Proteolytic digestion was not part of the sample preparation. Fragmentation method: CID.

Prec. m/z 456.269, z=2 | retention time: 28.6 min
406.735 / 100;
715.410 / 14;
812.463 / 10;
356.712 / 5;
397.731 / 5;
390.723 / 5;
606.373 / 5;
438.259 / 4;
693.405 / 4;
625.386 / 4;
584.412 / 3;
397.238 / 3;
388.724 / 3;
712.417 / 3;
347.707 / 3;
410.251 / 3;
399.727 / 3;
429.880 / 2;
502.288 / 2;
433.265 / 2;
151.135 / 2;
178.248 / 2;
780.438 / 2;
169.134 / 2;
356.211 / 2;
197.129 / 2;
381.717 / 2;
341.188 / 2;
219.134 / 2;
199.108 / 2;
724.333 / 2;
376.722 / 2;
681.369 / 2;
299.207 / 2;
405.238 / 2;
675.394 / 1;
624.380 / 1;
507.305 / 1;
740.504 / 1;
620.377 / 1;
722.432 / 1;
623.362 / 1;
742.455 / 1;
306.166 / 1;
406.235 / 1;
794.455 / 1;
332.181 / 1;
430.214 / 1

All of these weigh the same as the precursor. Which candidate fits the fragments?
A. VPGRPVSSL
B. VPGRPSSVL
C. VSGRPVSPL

VPGRPVSSL, labeled A. The counts of b and y ions that match are 14 for A, 12 for B and 4 for C.

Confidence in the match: almost certain, 99%
Peak annotations:
169.134 → a2
197.129 → b2
219.134 → y2
306.166 → y3
381.717 → b8-H2O^2
390.723 → b8^2
397.731 → y8-H2O^2
405.238 → y4
406.735 → y8^2
410.251 → b4
502.288 → y5
507.305 → b5
606.373 → b6
675.394 → b7-H2O
693.405 → b7
715.410 → y7
780.438 → b8
794.455 → y8-H2O
812.463 → y8